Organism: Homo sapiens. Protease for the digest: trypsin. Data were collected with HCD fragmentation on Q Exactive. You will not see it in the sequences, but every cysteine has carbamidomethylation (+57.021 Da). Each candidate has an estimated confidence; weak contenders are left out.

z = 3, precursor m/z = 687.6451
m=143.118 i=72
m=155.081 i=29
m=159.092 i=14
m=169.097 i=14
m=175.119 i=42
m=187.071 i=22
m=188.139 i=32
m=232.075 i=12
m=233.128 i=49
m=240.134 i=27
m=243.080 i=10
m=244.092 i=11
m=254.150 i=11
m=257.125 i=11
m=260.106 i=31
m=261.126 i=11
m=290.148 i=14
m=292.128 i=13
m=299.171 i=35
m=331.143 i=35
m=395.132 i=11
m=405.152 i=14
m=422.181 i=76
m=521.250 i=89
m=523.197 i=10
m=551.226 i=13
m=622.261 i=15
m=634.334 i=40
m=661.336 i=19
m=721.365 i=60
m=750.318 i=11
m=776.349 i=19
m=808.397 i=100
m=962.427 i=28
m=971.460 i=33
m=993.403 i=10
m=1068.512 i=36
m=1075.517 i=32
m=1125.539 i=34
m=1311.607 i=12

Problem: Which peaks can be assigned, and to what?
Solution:
  155.081 internal-GP
  175.119 y1
  187.071 internal-GE
  232.075 internal-CA
  244.092 internal-GEG
  257.125 internal-GAQ
  260.106 b2
  261.126 y4^2+
  292.128 internal-AYG
  331.143 b3
  405.152 y3-NH3
  422.181 y3
  521.250 y4
  551.226 b5
  622.261 b6
  634.334 y5
  721.365 y6
  750.318 b7
  808.397 y7
  971.460 y8
  993.403 b10
  1068.512 y9
  1125.539 y10
  1311.607 y12

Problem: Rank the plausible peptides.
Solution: VCAYGAQGEGPYSSLVSCR
Probability: 99%

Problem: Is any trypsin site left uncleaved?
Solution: No missed sites.

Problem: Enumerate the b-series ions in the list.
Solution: b2, b3, b5, b6, b7 and b10.

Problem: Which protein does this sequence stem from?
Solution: Integrin beta-4 (ITGB4, P16144), residues 1196 to 1214.

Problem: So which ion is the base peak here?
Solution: The identity of the m/z 808.397 peak is y7: the last 7 residues (SSLVSCR), charge 1+.